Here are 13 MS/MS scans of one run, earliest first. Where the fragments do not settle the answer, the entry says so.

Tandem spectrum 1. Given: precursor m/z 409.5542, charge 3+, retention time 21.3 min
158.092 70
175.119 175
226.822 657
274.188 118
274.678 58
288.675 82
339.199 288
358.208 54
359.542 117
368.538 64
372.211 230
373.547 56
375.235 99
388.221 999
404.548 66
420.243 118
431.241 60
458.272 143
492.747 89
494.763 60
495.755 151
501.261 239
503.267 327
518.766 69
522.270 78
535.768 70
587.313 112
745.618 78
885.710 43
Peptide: [TMTpro]-DREM[Oxidation]TVR
Match probability: 99%
Lower-ranked matches: none found
Mass error: -0.2 ppm; Bond coverage: 6 of 6; Measured neutral mass: 1225.641 Da
Annotated peaks:
m/z 175.119: y1 +R
m/z 274.188: y2 +V
m/z 375.235: y3 +T
m/z 522.270: y4 +M[Oxidation]
m/z 420.243: b1 +[TMTpro]-D
m/z 288.675: b2 2+ +R
m/z 158.092: y1-NH3
m/z 358.208: y3-NH3
m/z 458.272: y4-CH4SO
m/z 587.313: y5-CH4SO
m/z 388.221: precursor-CH4SO 3+

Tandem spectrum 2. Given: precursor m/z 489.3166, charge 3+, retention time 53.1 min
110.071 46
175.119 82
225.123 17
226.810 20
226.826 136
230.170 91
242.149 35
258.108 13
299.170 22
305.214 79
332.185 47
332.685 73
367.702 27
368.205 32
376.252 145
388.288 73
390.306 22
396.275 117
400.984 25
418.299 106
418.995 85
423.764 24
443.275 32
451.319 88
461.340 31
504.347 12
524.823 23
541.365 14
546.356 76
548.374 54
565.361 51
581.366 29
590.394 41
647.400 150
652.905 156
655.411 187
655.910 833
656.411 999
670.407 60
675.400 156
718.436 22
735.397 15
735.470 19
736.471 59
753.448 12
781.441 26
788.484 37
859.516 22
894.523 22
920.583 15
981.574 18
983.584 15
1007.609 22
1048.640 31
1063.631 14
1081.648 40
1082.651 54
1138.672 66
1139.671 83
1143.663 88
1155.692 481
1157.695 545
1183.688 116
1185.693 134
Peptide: [TMTpro]-LQELAK[TMTpro]R
Match probability: 45%
Lower-ranked matches: [TMTpro]-IQELAK[TMTpro]R 45%
Measured neutral mass: 1464.928 Da
Annotated peaks for the leading candidate:
m/z 175.119: y1 +R
m/z 396.275: y4 2+ +LAK[TMTpro]
m/z 920.583: y5 +E
m/z 1048.640: y6 +Q
m/z 524.823: y6 2+
m/z 418.299: b1 +[TMTpro]-L
m/z 546.356: b2 +Q
m/z 675.400: b3 +E
m/z 788.484: b4 +L
m/z 859.516: b5 +A
m/z 590.394: y2-NH3
m/z 390.306: a1
m/z 647.400: a3
m/z 305.214: whole tag

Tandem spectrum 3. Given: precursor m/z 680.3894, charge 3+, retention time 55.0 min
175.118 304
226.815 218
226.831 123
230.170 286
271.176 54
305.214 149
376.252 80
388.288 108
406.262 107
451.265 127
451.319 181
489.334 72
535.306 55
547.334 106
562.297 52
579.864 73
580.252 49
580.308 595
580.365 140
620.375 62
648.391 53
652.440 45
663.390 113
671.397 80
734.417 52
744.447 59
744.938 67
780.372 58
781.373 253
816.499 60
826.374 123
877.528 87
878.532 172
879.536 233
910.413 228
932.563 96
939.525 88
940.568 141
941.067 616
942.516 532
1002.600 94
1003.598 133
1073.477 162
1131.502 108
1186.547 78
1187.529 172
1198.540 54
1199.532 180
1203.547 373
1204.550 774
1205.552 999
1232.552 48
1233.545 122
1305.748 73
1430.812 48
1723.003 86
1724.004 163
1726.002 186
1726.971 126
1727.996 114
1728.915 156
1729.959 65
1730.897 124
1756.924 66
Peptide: [TMTpro]-ALMNPDK[TMTpro]VSQATR
Match probability: 90%
Lower-ranked matches: none found
Mass error: -1.3 ppm; Bond coverage: 7 of 12; Measured neutral mass: 2038.146 Da
Annotated peaks:
m/z 175.118: y1 +R
m/z 562.297: y5
m/z 547.334: y7 2+ +K[TMTpro]V
m/z 1305.748: y9 +PD
m/z 376.252: b1 +[TMTpro]-A
m/z 489.334: b2 +L
m/z 620.375: b3 +M
m/z 734.417: b4 +N
m/z 305.214: whole tag
Probably co-isolated: [TMTpro]-TEMDEYIR/2 at m/z 680.84, with y3 451.265, b2 535.306, y4 580.308, b4 781.373, y6 826.374, b5 910.413, b6 1073.477

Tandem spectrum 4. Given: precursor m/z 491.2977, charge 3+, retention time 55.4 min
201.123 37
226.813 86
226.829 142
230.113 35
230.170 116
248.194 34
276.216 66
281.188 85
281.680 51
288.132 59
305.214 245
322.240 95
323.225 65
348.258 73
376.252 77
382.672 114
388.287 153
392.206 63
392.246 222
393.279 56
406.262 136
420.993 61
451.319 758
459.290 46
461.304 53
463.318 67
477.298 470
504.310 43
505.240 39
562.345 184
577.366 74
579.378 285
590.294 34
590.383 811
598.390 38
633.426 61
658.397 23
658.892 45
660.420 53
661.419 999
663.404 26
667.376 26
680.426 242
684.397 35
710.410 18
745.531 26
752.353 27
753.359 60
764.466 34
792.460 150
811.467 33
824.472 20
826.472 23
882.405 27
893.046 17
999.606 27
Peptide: [TMTpro]-TALAMTQK[TMTpro]
Match probability: 99%
Lower-ranked matches: none found
Mass error: -0.9 ppm; Bond coverage: 7 of 7; Measured neutral mass: 1470.871 Da
Annotated peaks:
m/z 451.319: y1 +K[TMTpro]
m/z 579.378: y2 +Q
m/z 680.426: y3 +T
m/z 811.467: y4 +M
m/z 406.262: b1 +[TMTpro]-T
m/z 477.298: b2 +A
m/z 590.383: b3 +L
m/z 661.419: b4 +A
m/z 792.460: b5 +M
m/z 281.680: y2-NH3 2+
m/z 663.404: y3-NH3
m/z 459.290: b2-H2O
m/z 633.426: a4
m/z 764.466: a5
m/z 230.113: int(TQ)
m/z 305.214: whole tag

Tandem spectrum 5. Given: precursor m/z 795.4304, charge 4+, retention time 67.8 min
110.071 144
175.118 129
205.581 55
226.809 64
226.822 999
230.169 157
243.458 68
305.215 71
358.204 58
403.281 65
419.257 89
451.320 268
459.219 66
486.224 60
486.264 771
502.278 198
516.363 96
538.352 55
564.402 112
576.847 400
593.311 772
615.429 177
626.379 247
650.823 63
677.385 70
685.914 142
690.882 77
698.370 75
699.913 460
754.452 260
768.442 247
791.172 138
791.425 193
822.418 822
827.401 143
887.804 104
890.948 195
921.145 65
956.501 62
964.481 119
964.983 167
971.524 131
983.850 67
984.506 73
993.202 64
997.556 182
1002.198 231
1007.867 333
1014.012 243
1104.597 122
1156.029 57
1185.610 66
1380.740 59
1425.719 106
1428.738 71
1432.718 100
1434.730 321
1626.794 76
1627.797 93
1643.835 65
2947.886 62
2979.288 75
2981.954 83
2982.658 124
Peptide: [TMTpro]-NVSK[TMTpro]DVFHPVFDVDQQGRPVMR
Match probability: 99%
Lower-ranked matches: none found
Mass error: -2.4 ppm; Bond coverage: 12 of 21; Measured neutral mass: 3177.692 Da
Annotated peaks:
m/z 175.118: y1 +R
m/z 502.278: y4 +PVM
m/z 358.204: y6 2+ +GR
m/z 971.524: y8 +QQ
m/z 486.264: y8 2+
m/z 1185.610: y10 +VD
m/z 593.311: y10 2+
m/z 650.823: y11 2+ +D
m/z 1643.835: y14 +PVF
m/z 822.418: y14 2+
m/z 890.948: y15 2+ +H
m/z 964.481: y16 2+ +F
m/z 1014.012: y17 2+ +V
m/z 887.804: y20 3+ +SK[TMTpro]D
m/z 1380.740: y21 2+ +V
m/z 419.257: b1 +[TMTpro]-N
m/z 576.847: b5 2+
m/z 626.379: b6 2+ +V
m/z 699.913: b7 2+ +F
m/z 768.442: b8 2+ +H
m/z 997.556: b12 2+
m/z 1104.597: b14 2+ +VD
m/z 1002.198: b21 3+
m/z 698.370: y6-NH3
m/z 1626.794: y14-NH3
m/z 791.172: precursor-NH3 4+
m/z 459.219: int(PVFD)
m/z 110.071: imm(H)
m/z 305.215: whole tag
m/z 791.425: precursor-NH3 4+ isotope
m/z 964.983: y16 2+ isotope
m/z 1627.797: y14-NH3 isotope

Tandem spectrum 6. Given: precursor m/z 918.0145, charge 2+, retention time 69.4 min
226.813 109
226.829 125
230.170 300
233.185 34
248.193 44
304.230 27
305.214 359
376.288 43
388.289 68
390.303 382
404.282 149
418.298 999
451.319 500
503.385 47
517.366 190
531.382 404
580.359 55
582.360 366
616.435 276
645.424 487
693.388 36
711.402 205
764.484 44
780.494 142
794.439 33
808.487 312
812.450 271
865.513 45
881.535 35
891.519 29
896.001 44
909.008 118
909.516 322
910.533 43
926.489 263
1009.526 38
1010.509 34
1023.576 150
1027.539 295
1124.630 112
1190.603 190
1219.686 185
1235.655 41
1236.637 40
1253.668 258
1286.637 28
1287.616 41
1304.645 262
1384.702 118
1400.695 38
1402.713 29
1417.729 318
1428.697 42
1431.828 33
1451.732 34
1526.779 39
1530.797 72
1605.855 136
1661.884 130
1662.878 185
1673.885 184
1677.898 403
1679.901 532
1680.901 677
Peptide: [TMTpro]-ILNYTNTEMK[TMTpro]
Match probability: 99%
Lower-ranked matches: none found
Mass error: -0.6 ppm; Bond coverage: 9 of 9; Measured neutral mass: 1834.014 Da
Annotated peaks:
m/z 451.319: y1 +K[TMTpro]
m/z 582.360: y2 +M
m/z 711.402: y3 +E
m/z 812.450: y4 +T
m/z 926.489: y5 +N
m/z 1027.539: y6 +T
m/z 1190.603: y7 +Y
m/z 1304.645: y8 +N
m/z 1417.729: y9 +L
m/z 418.298: b1 +[TMTpro]-I
m/z 531.382: b2 +L
m/z 645.424: b3 +N
m/z 808.487: b4 +Y
m/z 1023.576: b6 +TN
m/z 1124.630: b7 +T
m/z 1253.668: b8 +E
m/z 1384.702: b9 +M
m/z 693.388: y3-H2O
m/z 794.439: y4-H2O
m/z 1009.526: y6-H2O
m/z 1010.509: y6-NH3
m/z 1286.637: y8-H2O
m/z 1287.616: y8-NH3
m/z 1400.695: y9-NH3
m/z 891.519: b5-H2O
m/z 1235.655: b8-H2O
m/z 1236.637: b8-NH3
m/z 390.303: a1
m/z 503.385: a2
m/z 780.494: a4
m/z 909.008: precursor-H2O 2+
m/z 305.214: whole tag

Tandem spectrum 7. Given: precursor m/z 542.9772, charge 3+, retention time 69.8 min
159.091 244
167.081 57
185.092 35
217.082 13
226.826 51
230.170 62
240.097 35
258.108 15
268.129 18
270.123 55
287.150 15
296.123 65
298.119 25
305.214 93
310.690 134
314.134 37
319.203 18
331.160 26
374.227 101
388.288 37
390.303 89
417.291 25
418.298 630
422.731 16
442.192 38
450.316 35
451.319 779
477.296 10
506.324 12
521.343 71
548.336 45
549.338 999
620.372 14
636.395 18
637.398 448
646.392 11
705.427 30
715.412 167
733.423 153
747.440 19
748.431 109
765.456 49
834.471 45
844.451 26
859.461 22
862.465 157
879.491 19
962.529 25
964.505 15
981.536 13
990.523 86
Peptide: [TMTpro]-LMPSEQWK[TMTpro]
Match probability: 99%
Lower-ranked matches: none found
Mass error: +0.1 ppm; Bond coverage: 7 of 7; Measured neutral mass: 1625.910 Da
Annotated peaks:
m/z 451.319: y1 +K[TMTpro]
m/z 637.398: y2 +W
m/z 319.203: y2 2+
m/z 765.456: y3 +Q
m/z 981.536: y5 +SE
m/z 418.298: b1 +[TMTpro]-L
m/z 549.338: b2 +M
m/z 646.392: b3 +P
m/z 733.423: b4 +S
m/z 862.465: b5 +E
m/z 990.523: b6 +Q
m/z 620.372: y2-NH3
m/z 310.690: y2-NH3 2+
m/z 748.431: y3-NH3
m/z 964.505: y5-NH3
m/z 715.412: b4-H2O
m/z 844.451: b5-H2O
m/z 390.303: a1
m/z 521.343: a2
m/z 705.427: a4
m/z 834.471: a5
m/z 962.529: a6
m/z 167.081: int(PS-H2O)
m/z 185.092: int(PS)
m/z 217.082: int(SE)
m/z 240.097: int(EQ-H2O)
m/z 258.108: int(EQ)
m/z 296.123: int(PSE-H2O)
m/z 314.134: int(PSE)
m/z 442.192: int(PSEQ)
m/z 159.091: imm(W)
m/z 305.214: whole tag

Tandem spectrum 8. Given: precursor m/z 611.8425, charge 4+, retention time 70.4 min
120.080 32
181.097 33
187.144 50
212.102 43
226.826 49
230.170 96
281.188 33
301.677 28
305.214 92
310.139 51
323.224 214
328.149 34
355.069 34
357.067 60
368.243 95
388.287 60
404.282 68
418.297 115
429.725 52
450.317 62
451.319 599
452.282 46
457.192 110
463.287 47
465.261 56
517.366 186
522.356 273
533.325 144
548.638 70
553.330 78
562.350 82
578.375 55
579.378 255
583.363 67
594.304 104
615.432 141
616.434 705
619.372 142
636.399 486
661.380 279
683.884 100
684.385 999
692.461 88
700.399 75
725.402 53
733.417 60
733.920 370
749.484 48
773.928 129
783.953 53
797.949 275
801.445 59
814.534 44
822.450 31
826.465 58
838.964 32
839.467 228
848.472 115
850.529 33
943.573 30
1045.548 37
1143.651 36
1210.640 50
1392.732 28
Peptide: [TMTpro]-FTFTPPQGVTVDDQRK[TMTpro]
Match probability: 80%
Lower-ranked matches: [TMTpro]-FTFTPPQGVTVDDRQK[TMTpro] 20%
Measured neutral mass: 2443.341 Da
Annotated peaks for the leading candidate:
m/z 451.319: y1 +K[TMTpro]
m/z 368.243: y3 2+ +QR
m/z 725.402: y10 2+
m/z 773.928: y11 2+ +P
m/z 822.450: y12 2+ +P
m/z 548.638: y12 3+
m/z 452.282: b1 +[TMTpro]-F
m/z 553.330: b2 +T
m/z 700.399: b3 +F
m/z 801.445: b4 +T
m/z 120.080: imm(F)
m/z 305.214: whole tag

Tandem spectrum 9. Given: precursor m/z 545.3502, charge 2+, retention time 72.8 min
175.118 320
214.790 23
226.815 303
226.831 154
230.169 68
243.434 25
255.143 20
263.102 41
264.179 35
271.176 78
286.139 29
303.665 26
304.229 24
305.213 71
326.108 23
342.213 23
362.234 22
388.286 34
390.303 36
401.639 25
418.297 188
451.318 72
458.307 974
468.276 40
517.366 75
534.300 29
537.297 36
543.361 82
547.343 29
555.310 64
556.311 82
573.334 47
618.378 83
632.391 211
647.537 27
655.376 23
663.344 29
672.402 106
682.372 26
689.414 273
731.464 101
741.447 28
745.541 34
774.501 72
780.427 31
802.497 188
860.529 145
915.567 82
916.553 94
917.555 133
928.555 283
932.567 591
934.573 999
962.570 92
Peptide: [TMTpro]-IVDGLLR
Match probability: 98%
Lower-ranked matches: none found
Mass error: -1.8 ppm; Bond coverage: 6 of 6; Measured neutral mass: 1088.686 Da
Annotated peaks:
m/z 175.118: y1 +R
m/z 458.307: y4 +GLL
m/z 573.334: y5 +D
m/z 672.402: y6 +V
m/z 418.297: b1 +[TMTpro]-I
m/z 517.366: b2 +V
m/z 632.391: b3 +D
m/z 689.414: b4 +G
m/z 802.497: b5 +L
m/z 271.176: y2-NH3
m/z 556.311: y5-NH3
m/z 655.376: y6-NH3
m/z 390.303: a1
m/z 774.501: a5
m/z 286.139: int(DGL)
m/z 305.213: whole tag

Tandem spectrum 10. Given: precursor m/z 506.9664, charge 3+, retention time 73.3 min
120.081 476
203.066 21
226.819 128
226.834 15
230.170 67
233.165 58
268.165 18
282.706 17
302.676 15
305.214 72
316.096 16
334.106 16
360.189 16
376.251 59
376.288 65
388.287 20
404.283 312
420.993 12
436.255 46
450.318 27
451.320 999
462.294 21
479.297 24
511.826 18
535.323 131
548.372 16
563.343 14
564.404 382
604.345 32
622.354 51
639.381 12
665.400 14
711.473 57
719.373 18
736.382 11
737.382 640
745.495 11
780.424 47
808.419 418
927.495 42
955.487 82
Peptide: [TMTpro]-VMSDAFIK[TMTpro]
Match probability: 99%
Lower-ranked matches: none found
Mass error: +0.1 ppm; Bond coverage: 7 of 7; Measured neutral mass: 1517.877 Da
Annotated peaks:
m/z 451.320: y1 +K[TMTpro]
m/z 564.404: y2 +I
m/z 282.706: y2 2+
m/z 711.473: y3 +F
m/z 404.283: b1 +[TMTpro]-V
m/z 535.323: b2 +M
m/z 622.354: b3 +S
m/z 737.382: b4 +D
m/z 808.419: b5 +A
m/z 955.487: b6 +F
m/z 604.345: b3-H2O
m/z 719.373: b4-H2O
m/z 376.288: a1
m/z 780.424: a5
m/z 927.495: a6
m/z 203.066: int(SD)
m/z 316.096: int(MSD-H2O)
m/z 334.106: int(MSD)
m/z 120.081: imm(F)
m/z 305.214: whole tag

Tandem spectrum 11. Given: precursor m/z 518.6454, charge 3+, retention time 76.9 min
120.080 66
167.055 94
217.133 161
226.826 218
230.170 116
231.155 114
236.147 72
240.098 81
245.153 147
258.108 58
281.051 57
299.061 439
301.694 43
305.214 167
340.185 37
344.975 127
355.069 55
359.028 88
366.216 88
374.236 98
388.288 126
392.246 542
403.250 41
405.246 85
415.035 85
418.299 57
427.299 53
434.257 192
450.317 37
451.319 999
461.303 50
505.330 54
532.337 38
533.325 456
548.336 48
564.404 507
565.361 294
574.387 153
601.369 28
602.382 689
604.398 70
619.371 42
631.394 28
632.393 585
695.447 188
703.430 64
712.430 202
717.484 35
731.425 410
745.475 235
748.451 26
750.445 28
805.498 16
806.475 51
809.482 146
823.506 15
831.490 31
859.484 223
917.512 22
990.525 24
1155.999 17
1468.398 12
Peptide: [TMTpro]-SPLEQMLK[TMTpro]
Match probability: 99%
Lower-ranked matches: none found
Mass error: -0.0 ppm; Bond coverage: 6 of 7; Measured neutral mass: 1552.914 Da
Annotated peaks:
m/z 451.319: y1 +K[TMTpro]
m/z 564.404: y2 +L
m/z 695.447: y3 +M
m/z 823.506: y4 +Q
m/z 392.246: b1 +[TMTpro]-S
m/z 602.382: b3 +PL
m/z 731.425: b4 +E
m/z 859.484: b5 +Q
m/z 990.525: b6 +M
m/z 806.475: y4-NH3
m/z 461.303: a2
m/z 574.387: a3
m/z 703.430: a4
m/z 831.490: a5
m/z 240.098: int(EQ-H2O)
m/z 258.108: int(EQ)
m/z 340.185: int(PLE)
m/z 305.214: whole tag
Probably co-isolated: [TMTpro]-EVVLPFNK[TMTpro]/3 at m/z 518.66, with b2 533.325, y2 565.361, b3 632.393, y3 712.430, b4 745.475, y4 809.482

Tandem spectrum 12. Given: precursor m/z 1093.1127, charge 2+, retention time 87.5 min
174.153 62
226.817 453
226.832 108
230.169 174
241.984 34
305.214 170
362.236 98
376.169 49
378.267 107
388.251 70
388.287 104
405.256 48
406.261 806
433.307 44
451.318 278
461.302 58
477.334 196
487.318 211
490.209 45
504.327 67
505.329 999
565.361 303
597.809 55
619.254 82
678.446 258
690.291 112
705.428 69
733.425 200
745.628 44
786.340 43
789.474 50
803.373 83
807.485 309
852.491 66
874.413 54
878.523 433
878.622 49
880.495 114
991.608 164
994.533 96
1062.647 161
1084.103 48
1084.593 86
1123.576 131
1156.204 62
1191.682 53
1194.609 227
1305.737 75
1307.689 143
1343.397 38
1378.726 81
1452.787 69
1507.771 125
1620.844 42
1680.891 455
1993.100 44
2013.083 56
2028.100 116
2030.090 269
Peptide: [TMTpro]-TVPMFNEALAELNK[TMTpro]
Match probability: 99%
Lower-ranked matches: none found
Mass error: -0.1 ppm; Bond coverage: 12 of 13; Measured neutral mass: 2184.211 Da
Annotated peaks:
m/z 451.318: y1 +K[TMTpro]
m/z 565.361: y2 +N
m/z 678.446: y3 +L
m/z 807.485: y4 +E
m/z 878.523: y5 +A
m/z 991.608: y6 +L
m/z 1062.647: y7 +A
m/z 1191.682: y8 +E
m/z 1305.737: y9 +N
m/z 1452.787: y10 +F
m/z 1680.891: y12 +PM
m/z 406.261: b1 +[TMTpro]-T
m/z 505.329: b2 +V
m/z 733.425: b4 +PM
m/z 880.495: b5 +F
m/z 994.533: b6 +N
m/z 1123.576: b7 +E
m/z 1194.609: b8 +A
m/z 1307.689: b9 +L
m/z 1378.726: b10 +A
m/z 1507.771: b11 +E
m/z 1620.844: b12 +L
m/z 433.307: y1-H2O
m/z 789.474: y4-H2O
m/z 487.318: b2-H2O
m/z 378.267: a1
m/z 477.334: a2
m/z 705.428: a4
m/z 852.491: a5
m/z 1084.103: precursor-H2O 2+
m/z 1084.593: precursor-NH3 2+
m/z 376.169: int(PMF)
m/z 490.209: int(PMFN)
m/z 619.254: int(PMFNE)
m/z 690.291: int(PMFNEA)
m/z 305.214: whole tag

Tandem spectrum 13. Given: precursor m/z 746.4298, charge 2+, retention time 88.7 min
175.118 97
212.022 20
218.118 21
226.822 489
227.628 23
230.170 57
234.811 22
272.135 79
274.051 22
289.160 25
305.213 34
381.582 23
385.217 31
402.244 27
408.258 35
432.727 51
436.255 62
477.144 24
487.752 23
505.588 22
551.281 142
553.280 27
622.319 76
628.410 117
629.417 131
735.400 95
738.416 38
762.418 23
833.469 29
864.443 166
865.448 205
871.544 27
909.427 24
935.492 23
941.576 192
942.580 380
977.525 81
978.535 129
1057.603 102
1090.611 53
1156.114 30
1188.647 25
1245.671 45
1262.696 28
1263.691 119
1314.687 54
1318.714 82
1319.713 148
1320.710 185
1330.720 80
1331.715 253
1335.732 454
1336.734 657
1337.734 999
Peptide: [TMTpro]-MDALELLINR
Match probability: 99%
Lower-ranked matches: none found
Mass error: -0.1 ppm; Bond coverage: 9 of 9; Measured neutral mass: 1490.845 Da
Annotated peaks:
m/z 175.118: y1 +R
m/z 289.160: y2 +N
m/z 402.244: y3 +I
m/z 628.410: y5 +LL
m/z 941.576: y8 +ALE
m/z 436.255: b1 +[TMTpro]-M
m/z 551.281: b2 +D
m/z 622.319: b3 +A
m/z 735.400: b4 +L
m/z 864.443: b5 +E
m/z 977.525: b6 +L
m/z 1090.611: b7 +L
m/z 272.135: y2-NH3
m/z 385.217: y3-NH3
m/z 408.258: a1
m/z 305.213: whole tag

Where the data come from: The digesting enzyme was trypsin. MS instrument: Orbitrap Fusion Lumos.